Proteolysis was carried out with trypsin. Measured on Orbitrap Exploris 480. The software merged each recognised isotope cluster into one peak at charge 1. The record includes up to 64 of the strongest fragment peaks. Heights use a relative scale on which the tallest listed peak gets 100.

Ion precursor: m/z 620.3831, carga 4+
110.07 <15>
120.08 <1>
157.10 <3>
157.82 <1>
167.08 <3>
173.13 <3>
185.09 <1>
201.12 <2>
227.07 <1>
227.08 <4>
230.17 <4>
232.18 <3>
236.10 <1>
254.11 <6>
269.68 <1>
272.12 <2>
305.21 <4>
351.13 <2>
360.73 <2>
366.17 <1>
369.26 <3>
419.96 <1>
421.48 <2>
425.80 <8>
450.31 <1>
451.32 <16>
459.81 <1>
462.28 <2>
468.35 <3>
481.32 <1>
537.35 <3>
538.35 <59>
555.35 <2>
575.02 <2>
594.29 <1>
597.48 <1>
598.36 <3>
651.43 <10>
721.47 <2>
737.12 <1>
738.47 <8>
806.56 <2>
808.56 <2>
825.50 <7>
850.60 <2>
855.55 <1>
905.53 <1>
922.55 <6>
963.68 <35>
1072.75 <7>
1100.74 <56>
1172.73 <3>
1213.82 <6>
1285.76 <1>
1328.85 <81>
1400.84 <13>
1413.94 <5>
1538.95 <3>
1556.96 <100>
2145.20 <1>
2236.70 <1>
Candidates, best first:
- (tmtpro)-K(tmtpro)IIHIDIDPSSISK(tmtpro), 0.99
PTMs: a TMTpro tag on the N-terminus, a TMTpro tag on K1 and a TMTpro tag on K14
Formula: C94[13C]21H195N21[15N]6O31
Precursor error: -0.2 ppm
Bonds covered: 13 of 13
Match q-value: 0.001
Order not shown by the fragments: none
Marked peaks:
mz,ion
110.07,immonium H
157.10,int. PS-CO
167.08,int. PS-H2O
173.13,int. SI-CO
185.09,int. PS
201.12,int. SI
254.11,int. PSS-H2O
269.68,y2²⁺
272.12,int. PSS
305.21,cleaved tag
360.73,y4-H2O²⁺
366.17,int. HID
369.26,b1²⁺
425.80,b2²⁺
451.32,y1
481.32,b7³⁺
538.35,y2
651.43,y3
721.47,b7²⁺
738.47,y4
825.50,y5
850.60,b2
922.55,y6
963.68,b3
1072.75,a4
1100.74,b4
1213.82,b5
1328.85,b6
1538.95,b8-H2O
1556.96,b8